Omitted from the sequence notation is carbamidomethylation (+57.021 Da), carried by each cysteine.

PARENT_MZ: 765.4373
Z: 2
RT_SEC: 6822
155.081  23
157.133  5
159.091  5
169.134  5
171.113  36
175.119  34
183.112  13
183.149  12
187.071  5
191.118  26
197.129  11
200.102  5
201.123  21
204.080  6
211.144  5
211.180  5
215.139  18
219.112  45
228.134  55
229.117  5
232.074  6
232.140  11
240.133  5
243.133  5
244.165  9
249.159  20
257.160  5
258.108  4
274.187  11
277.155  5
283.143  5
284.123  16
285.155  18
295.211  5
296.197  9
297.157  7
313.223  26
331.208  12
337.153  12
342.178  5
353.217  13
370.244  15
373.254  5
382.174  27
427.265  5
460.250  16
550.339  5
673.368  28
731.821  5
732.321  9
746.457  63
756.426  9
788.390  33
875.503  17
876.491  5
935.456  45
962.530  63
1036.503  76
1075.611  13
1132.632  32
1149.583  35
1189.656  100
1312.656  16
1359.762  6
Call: GLGIGGLSEPLYVVR - 99%
Formula: C70H116N18O20 | Precursor error: -0.8 ppm | Intensity explained: 40% | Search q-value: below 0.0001 | Protein: tRNA-specific 2-thiouridylase MnmA (mnmA, Q5LST9) | Location: 259-273 | Order not fixed by the main ion series: G1-L2, P10-Y12
Peak assignments:
y11: 1189.656
y6: 746.457
y8: 962.530
b3: 228.134
b2: 171.113
y1: 175.119
y10: 1132.632
internal-GIGG: 285.155
y7: 875.503
y9: 1075.611
y2: 274.187
p-H2O++: 756.426
y13: 1359.762
y2-NH3: 257.160
b7-H2O: 550.339
y3: 373.254

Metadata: Species listed for the study: Alteromonas macleodii and Ruegeria pomeroyi DSS-3. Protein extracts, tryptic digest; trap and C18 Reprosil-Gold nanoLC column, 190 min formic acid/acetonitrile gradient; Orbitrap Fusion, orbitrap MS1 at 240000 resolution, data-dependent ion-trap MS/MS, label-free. Sample details: strain: DSS-3; material: cells; medium: acetate. Cleaved with trypsin. Mass spectrometer used: Orbitrap Fusion.